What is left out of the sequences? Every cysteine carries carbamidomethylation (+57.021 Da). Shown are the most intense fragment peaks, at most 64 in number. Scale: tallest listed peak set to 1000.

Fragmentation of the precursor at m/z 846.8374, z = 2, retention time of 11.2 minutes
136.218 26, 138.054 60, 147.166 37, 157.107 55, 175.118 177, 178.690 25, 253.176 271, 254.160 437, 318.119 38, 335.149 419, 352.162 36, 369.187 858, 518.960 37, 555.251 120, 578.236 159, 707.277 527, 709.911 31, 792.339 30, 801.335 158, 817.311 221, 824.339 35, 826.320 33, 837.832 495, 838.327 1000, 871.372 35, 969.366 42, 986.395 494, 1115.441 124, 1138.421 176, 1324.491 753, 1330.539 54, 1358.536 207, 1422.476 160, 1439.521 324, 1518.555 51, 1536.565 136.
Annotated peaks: 175.118 y1+, 335.149 y2+, 578.236 y4+, 707.277 y5+, 1138.421 y9+, 1324.491 y11+, 1439.521 y12+, 1536.565 y13+, 254.160 b2+, 369.187 b3+, 555.251 b5+, 871.372 b8+, 986.395 b9+, 1115.441 b10+, 1358.536 b12+, 1518.555 b13+, 157.107 y1-H2O+, 318.119 y2-NH3+, 1422.476 y12-NH3+, 352.162 b3-NH3+, 969.366 b9-NH3+, 1330.539 a12+, 837.832 prec-H2O++, 838.327 prec-NH3++
Peptide call: RPDGEGCVDENECR
Estimated confidence: 99%
Formula: C63H101N23O28S2 | Mass error: -1.5 ppm | Bond coverage: 9 of 13 | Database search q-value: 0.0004 | Observed mass: 1691.660 Da | Order not shown by the fragments: G4-E5, G6-V8, N11-E12

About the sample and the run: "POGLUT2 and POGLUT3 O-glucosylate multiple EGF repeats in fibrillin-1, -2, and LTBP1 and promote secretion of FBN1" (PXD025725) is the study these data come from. Organism(s): Homo sapiens. Experimental condition: strain: HEK293T; material: recombinant protein purified from conditioned medium; genotype: wild type; protein: FBN2 C-terminal fragment. Enzyme: trypsin. Instrument: Q Exactive (fragmentation by HCD).